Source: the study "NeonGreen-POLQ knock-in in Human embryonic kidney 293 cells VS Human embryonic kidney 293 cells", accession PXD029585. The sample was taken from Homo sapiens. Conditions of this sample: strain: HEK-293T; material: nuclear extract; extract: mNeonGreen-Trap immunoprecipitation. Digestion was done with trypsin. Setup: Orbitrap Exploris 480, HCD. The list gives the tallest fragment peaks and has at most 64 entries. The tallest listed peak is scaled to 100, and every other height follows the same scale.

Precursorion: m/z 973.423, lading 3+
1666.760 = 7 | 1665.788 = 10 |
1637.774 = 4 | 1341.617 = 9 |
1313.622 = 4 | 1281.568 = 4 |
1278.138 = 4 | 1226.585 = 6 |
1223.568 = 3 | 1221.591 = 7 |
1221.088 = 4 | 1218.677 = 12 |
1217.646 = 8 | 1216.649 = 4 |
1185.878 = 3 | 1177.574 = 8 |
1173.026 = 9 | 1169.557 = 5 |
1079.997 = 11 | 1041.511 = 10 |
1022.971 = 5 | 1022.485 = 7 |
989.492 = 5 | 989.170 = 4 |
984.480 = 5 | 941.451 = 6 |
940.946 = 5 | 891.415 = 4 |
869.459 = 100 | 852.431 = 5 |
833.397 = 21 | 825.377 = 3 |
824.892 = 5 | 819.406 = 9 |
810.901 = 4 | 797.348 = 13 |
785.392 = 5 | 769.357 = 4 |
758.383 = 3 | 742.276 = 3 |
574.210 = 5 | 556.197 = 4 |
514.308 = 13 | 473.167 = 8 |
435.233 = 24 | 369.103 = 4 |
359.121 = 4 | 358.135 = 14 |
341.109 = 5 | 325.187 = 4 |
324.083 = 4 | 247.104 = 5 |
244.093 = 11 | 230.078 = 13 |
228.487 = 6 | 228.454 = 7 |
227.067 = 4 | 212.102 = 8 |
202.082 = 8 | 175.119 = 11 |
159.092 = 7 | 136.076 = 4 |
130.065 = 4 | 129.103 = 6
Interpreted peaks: 175.12 [y1+ +R]; 514.31 [y4+ +PNK]; 869.46 [y8+]; 435.23 [y8++]; 984.48 [y9+ +D]; 1041.51 [y10+ +G]; 1169.56 [y11+ +Q]; 1226.59 [y12+ +G]; 1341.62 [y13+ +S[+27.9949]]; 1665.79 [y16+ +PNL]; 833.40 [y16++]; 940.95 [y18++ +TN]; 1022.49 [y19++ +Y]; 1080.00 [y20++ +D]; 1173.03 [y21++ +W]; 1223.57 [y22++ +T]; 230.08 [b2+ +ND]; 358.14 [b3+ +Q]; 473.17 [b4+ +D]; 574.21 [b5+ +T]; 852.43 [y8-NH3+]; 824.89 [y16-NH3++]; 341.11 [b3-NH3+]; 556.20 [b5-H2O+]; 742.28 [b6-H2O+]; 202.08 [a2+]; 212.10 [int(NP)]; 244.09 [int(DQ)]; 325.19 [int(PNL)]; 359.12 [int(DQD)]; 136.08 [immonium Y]; 159.09 [immonium W]; 941.45 [y18++ M+1]
Ranked matches:
1. NDQDTWDYTNPNLS[+27.9949]GQGDPGSNPNKR (medium, 80%)
2. NDQDTWDYT[+27.9949]NPNLSGQGDPGSNPNKR (very low, 5%)
The peaks do not settle the modification site.